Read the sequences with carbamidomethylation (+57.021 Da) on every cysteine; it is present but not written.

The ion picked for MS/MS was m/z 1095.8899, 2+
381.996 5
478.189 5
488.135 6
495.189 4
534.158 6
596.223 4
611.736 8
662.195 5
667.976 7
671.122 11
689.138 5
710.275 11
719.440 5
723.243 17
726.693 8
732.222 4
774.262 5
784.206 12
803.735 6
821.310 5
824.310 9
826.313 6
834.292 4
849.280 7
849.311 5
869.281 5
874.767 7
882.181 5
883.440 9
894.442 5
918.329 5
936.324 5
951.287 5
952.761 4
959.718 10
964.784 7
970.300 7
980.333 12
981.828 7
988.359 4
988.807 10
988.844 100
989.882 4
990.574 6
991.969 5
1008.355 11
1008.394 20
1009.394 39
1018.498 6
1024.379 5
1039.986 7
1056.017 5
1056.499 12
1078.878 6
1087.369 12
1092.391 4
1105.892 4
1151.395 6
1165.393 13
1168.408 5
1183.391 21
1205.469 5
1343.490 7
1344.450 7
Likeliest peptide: DVPCDDFSSCPSNNTCCR, very strong
Intensity explained: 40%; Bonds covered: 9 of 17; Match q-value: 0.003; Taxon: Rattus norvegicus; Precursor neutral mass: 2189.765 Da
Fragment assignments: y3 495.189 | y4 596.223 | y5 710.275 | y6 824.310 | y8 1008.394 | y9 1168.408 | y16²⁺ 988.844 | b7 849.311 | b8 936.324 | b10 1183.391 | y9-NH3 1151.395 | y16-NH3²⁺ 980.333 | b8-H2O 918.329 | b10-H2O 1165.393 | a7 821.310 | precursor-NH3²⁺ 1087.369

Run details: The sample was obtained from Rattus norvegicus. The study asks which proteins bind P21-activated kinase 1 (PAK1) in oligodendrocytes, to find candidate regulators that keep PAK1 inactive during myelin formation. PAK1 was immunoprecipitated from primary rat oligodendrocyte cultures and its binding partners were identified by mass spectrometry. RIPA lysates of primary rat oligodendrocytes (4 days in vitro); anti-PAK1 immunoprecipitation on protein A/G magnetic beads; short SDS-PAGE, in-gel trypsin digestion, C18 StageTips; nanoElute C18 (Aurora 25 cm) on timsTOF Pro, DDA-PASEF. Peptides were produced with trypsin as the protease. Data acquired on timsTOF Pro.